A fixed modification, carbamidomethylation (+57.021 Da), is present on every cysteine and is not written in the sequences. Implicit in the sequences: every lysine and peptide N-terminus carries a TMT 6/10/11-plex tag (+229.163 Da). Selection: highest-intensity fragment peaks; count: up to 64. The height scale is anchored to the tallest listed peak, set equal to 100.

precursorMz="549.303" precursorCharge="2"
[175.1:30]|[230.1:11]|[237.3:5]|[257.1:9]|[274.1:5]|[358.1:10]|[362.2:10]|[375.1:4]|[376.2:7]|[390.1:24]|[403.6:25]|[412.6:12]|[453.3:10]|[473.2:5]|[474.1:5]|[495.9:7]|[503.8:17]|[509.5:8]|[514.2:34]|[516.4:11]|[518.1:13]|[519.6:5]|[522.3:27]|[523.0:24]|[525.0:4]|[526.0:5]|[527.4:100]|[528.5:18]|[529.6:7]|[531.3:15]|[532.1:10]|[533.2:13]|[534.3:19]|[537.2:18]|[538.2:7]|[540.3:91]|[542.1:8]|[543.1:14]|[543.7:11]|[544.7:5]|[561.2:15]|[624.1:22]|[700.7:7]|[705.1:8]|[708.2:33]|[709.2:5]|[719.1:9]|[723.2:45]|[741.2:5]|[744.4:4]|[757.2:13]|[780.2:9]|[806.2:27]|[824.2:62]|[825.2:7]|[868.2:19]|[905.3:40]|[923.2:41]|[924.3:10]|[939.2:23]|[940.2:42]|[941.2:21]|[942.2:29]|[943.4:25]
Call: CFSVTVR, probability 99%
PTMs: only the fixed ones; Formula: C45[13C]4H81N12[15N]O13S; Theoretical neutral mass: 1096.5902 Da; Share of listed intensity explained: 45%; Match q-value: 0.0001; Source protein: Early endosome antigen 1 (Eea1, Q8BL66); Organism: Mus musculus; Order not fixed by the main ion series: none
Peak assignments: 540.3 precursor-H2O^2, 824.2 b5, 723.2 b4, 923.2 b6, 905.3 b6-H2O, 708.2 y6, 175.1 y1, 806.2 b5-H2O, 390.1 b1, 624.1 b3, 537.2 b2, 561.2 y5, 362.2 a1, 924.3 b6 M+1, 358.1 y3-NH3, 257.1 y2-NH3, 705.1 b4-H2O, 538.2 b2 M+1, 825.2 b5 M+1, 274.1 y2, 474.1 y4, 709.2 y6 M+1, 375.1 y3

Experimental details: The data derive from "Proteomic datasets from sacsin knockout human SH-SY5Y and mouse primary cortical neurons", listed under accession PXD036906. This one is from Mus musculus. The protein sample was treated with trypsin for digestion. Fragmentation: CID. Low-resolution MS/MS; allow 0.5 m/z on fragment masses.